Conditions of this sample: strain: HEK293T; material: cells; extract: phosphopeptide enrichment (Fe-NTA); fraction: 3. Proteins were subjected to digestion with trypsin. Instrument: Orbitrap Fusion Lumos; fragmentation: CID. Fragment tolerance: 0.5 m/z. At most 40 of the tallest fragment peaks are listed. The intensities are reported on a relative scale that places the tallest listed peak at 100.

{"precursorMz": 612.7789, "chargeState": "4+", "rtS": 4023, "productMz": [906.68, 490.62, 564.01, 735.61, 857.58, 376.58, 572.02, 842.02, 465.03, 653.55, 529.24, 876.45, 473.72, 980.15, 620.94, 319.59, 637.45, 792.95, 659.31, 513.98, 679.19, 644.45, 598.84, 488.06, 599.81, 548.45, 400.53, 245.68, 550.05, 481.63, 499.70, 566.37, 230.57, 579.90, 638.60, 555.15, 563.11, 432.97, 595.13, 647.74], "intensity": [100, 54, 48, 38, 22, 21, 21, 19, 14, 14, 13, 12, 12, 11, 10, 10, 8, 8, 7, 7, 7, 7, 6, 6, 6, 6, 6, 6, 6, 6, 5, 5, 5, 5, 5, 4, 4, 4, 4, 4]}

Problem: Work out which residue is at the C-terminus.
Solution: Lysine, written K.

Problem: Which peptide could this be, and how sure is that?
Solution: (tmt)-DTFEHDPSES(ph)IDEFNK(tmt)
Estimated confidence: 85%
Close rivals: (tmt)-DTFEHDPS(ph)ESIDEFNK(tmt) 10%
Too few site-determining ions to place the modification firmly.

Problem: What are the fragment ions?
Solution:
  319.59 y3²⁺
  376.58 y1
  488.06 b6²⁺
  490.62 y2
  579.90 b8²⁺
  644.45 b9²⁺
  679.19 b10-H3PO4²⁺
  735.61 b11-H3PO4²⁺
  792.95 b12-H3PO4²⁺
  842.02 b12²⁺
  857.58 b13-H3PO4²⁺
  906.68 b13²⁺
  980.15 b14²⁺

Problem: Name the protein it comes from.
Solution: Bcl-2-associated transcription factor 1 (BCLAF1, Q9NYF8), residues 189 to 204.

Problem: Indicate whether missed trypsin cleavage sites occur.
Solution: No missed cleavages.

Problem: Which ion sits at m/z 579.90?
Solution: mz=579.90; ion=b8²⁺; description=the first 8 residues (DTFEHDPS), charge 2+

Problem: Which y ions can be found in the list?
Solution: y1, y2 and y3.